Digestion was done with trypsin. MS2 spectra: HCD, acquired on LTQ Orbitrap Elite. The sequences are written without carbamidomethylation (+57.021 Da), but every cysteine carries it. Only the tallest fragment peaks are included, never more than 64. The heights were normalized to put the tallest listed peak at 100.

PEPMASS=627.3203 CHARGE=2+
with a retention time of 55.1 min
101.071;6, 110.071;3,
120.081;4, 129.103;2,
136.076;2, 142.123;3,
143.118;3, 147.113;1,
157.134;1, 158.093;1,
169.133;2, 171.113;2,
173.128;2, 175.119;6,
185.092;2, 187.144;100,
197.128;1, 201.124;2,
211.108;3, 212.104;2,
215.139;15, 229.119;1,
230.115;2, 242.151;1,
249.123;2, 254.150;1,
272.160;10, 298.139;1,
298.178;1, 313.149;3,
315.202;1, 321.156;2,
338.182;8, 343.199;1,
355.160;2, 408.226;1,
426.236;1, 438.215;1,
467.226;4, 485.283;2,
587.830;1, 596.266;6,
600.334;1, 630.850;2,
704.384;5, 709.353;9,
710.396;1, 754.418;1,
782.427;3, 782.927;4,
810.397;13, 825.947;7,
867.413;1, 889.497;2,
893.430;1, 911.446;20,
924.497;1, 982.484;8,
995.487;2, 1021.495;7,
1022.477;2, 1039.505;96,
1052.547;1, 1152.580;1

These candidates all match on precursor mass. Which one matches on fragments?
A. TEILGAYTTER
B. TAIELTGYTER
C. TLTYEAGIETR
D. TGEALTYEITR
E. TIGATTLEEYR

TIGATTLEEYR (E).

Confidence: 0.99
Peaks accounted for: imm(Y) at 136.08, internal IG-CO at 143.12, y1-NH3 at 158.09, internal IG at 171.11, y1 at 175.12, a2 at 187.14, b2-H2O at 197.13, internal GAT-H2O at 212.10, b2 at 215.14, internal GAT at 230.12, internal IGA at 242.15, b3-H2O at 254.15, b3 at 272.16, a4 at 315.20, y2-NH3 at 321.16, y2 at 338.18, b4 at 343.20, b5-H2O at 426.24, y3 at 467.23, y4 at 596.27, y5 at 709.35, y6 at 810.40, y7-H2O at 893.43, y7 at 911.45, y8 at 982.48, y9-H2O at 1021.50, y9-NH3 at 1022.48, y9 at 1039.51, y10 at 1152.58